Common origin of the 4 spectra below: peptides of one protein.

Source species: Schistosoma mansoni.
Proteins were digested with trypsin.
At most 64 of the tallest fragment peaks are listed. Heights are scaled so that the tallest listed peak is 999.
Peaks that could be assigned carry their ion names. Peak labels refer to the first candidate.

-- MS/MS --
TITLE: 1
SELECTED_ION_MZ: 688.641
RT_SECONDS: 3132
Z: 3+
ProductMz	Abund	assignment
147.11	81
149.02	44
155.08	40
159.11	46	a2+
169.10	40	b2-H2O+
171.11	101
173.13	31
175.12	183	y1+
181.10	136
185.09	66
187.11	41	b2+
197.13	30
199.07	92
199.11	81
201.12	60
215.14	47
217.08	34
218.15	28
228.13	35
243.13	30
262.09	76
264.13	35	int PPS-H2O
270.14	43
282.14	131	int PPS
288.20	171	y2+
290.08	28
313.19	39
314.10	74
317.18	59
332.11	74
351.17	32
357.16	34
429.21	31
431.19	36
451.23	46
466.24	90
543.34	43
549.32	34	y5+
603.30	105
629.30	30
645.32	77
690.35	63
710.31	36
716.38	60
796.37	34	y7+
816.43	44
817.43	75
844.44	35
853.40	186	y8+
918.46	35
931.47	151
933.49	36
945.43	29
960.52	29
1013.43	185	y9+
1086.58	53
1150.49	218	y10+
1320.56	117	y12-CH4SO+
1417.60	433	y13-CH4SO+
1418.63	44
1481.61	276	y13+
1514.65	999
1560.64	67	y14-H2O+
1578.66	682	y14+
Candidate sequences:
  VSPTTPPSM[+15.9949]HC[+57.0215]GSC[+57.0215]GGFIR, probability 99%

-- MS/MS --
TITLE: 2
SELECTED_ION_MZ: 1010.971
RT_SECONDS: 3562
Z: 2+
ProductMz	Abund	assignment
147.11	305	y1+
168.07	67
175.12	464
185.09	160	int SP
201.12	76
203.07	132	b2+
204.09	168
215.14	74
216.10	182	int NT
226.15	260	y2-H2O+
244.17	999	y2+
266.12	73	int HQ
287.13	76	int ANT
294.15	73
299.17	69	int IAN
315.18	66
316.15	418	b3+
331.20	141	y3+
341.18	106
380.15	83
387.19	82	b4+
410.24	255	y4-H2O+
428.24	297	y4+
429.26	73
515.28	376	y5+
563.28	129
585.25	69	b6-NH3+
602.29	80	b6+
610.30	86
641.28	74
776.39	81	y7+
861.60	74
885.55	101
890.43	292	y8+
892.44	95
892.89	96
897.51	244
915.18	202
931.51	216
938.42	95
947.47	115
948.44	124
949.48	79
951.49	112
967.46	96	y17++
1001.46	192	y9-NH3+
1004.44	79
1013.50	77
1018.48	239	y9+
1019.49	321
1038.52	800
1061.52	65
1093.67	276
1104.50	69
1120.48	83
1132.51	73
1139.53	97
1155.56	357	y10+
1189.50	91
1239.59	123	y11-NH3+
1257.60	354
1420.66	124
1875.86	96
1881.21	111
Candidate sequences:
  SDIANTYTHQNNFSPSPK, probability 99%

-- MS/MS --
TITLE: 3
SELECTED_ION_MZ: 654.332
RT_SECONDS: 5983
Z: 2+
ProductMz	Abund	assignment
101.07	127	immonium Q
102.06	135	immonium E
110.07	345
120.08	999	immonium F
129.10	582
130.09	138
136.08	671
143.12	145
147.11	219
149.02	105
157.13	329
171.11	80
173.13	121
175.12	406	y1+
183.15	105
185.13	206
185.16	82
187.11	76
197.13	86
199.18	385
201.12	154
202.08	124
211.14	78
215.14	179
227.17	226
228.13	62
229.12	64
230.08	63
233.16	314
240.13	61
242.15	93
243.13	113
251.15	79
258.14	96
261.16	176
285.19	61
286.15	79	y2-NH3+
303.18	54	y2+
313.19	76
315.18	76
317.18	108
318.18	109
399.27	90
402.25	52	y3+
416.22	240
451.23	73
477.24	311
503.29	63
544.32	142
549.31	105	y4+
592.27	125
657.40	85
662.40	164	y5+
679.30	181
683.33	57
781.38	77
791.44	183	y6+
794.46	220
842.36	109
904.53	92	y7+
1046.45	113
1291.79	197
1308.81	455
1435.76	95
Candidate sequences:
  SSNDLELFVQR, probability 99%

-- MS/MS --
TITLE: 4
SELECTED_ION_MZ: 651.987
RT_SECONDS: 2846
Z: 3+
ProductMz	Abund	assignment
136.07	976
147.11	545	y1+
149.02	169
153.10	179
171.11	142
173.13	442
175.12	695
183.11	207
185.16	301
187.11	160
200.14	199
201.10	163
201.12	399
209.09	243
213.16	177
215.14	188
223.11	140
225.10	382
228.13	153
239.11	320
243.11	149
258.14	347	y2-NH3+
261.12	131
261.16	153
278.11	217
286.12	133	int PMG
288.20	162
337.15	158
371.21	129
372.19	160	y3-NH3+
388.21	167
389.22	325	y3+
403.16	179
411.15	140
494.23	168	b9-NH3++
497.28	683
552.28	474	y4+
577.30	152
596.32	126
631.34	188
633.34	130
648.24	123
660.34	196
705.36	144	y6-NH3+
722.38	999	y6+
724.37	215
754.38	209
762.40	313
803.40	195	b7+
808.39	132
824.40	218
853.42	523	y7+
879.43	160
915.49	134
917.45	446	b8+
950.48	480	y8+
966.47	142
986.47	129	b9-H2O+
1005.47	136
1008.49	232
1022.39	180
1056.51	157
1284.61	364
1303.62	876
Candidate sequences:
  KISHSSYNSPMGLYNQK, probability 99%

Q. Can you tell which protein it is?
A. Putative pdz and lim domain protein (G4VPH8).

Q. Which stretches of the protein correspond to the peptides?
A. SSNDLELFVQR (78-88), SDIANTYTHQNNFSPSPK (89-106), KISHSSYNSPMGLYNQK (200-216), VSPTTPPSMHCGSCGGFIR (241-259).

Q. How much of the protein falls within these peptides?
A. 65 of 321 residues, which is 20%.